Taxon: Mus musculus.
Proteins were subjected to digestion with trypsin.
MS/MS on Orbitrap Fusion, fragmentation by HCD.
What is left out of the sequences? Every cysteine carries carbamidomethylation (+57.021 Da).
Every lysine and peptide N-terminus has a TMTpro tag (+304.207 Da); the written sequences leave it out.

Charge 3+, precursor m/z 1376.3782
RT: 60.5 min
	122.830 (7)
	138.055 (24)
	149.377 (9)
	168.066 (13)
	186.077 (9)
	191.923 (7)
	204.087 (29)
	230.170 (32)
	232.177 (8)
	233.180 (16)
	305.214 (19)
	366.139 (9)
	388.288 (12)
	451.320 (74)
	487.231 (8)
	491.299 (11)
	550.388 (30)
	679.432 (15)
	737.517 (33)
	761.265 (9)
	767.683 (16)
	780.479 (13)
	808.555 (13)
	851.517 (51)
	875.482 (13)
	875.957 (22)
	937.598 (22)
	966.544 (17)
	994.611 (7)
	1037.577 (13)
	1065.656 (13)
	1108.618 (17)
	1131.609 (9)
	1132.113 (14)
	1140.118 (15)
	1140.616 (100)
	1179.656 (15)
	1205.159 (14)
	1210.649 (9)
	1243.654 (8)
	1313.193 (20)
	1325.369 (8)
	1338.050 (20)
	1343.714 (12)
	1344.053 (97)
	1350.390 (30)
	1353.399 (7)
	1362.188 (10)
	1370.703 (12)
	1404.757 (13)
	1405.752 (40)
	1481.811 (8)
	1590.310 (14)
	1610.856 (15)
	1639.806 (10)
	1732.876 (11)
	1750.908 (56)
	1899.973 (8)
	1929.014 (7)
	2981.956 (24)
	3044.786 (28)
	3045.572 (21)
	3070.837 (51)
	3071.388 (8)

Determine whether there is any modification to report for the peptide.
Yes, report phosphorylation on T12.

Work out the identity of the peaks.
305.214 cleaved tag; 451.320 y1; 550.388 y2; 679.432 y3; 737.517 b1; 780.479 y4; 808.555 b2; 851.517 y5; 875.482 internal PKESE; 875.957 b12-H3PO4^2+; 937.598 b3; 966.544 y6; 994.611 b4; 1037.577 y7; 1065.656 b5; 1108.618 y8; 1131.609 y16-NH3^2+; 1132.113 y16-NH3^2+ iso1; 1140.118 y16^2+; 1179.656 y9; 1205.159 b15-H3PO4^2+; 1313.193 b17-H3PO4^2+; 1343.714 p-H3PO4^3+; 1362.188 b17^2+; 1370.703 p-NH3^3+; 1404.757 y11; 1481.811 b9; 1610.856 b10; 1750.908 b12-H3PO4

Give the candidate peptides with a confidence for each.
KAEGAGTEEEGT[Phospho]PKESEPQAAADATEVK [very strong, 99%]

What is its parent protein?
Brain acid soluble protein 1 (Basp1, Q91XV3), residues 25 to 52.